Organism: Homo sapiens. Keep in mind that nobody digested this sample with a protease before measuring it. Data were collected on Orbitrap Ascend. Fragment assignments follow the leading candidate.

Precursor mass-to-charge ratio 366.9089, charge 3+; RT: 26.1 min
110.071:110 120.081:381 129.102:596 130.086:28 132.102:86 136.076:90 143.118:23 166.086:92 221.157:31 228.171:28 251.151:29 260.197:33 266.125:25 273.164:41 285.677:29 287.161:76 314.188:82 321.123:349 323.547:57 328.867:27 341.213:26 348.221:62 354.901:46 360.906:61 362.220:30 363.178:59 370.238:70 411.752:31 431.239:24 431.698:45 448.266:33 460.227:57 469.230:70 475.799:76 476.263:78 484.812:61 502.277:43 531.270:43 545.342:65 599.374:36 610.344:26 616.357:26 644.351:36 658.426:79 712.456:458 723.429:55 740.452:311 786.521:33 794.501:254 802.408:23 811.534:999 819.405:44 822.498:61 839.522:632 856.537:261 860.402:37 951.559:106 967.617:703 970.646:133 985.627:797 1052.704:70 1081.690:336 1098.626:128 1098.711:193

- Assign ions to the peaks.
  132.102 = y1, 260.197 = y2, 221.157 = b3²⁺, 285.677 = b4²⁺, 314.188 = b5²⁺, 740.452 = b6, 839.522 = b7, 967.617 = b8, 610.344 = b5-NH3, 723.429 = b6-NH3, 362.220 = b6-NH3²⁺, 822.498 = b7-NH3, 411.752 = b7-NH3²⁺, 475.799 = b8-NH3²⁺, 712.456 = a6, 360.906 = precursor-H2O³⁺, 1098.711 = precursor

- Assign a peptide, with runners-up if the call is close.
  RRKEGIVKL (confidence 99%)

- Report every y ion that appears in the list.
  y1 and y2.

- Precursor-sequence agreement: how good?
  The expected m/z is 366.9084, making the error +1.4 ppm.

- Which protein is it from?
  Tyrosine-protein phosphatase non-receptor type 9 (PTPN9, P43378), residues 72 to 80.

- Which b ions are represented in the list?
  b3, b4, b5, b6, b7 and b8.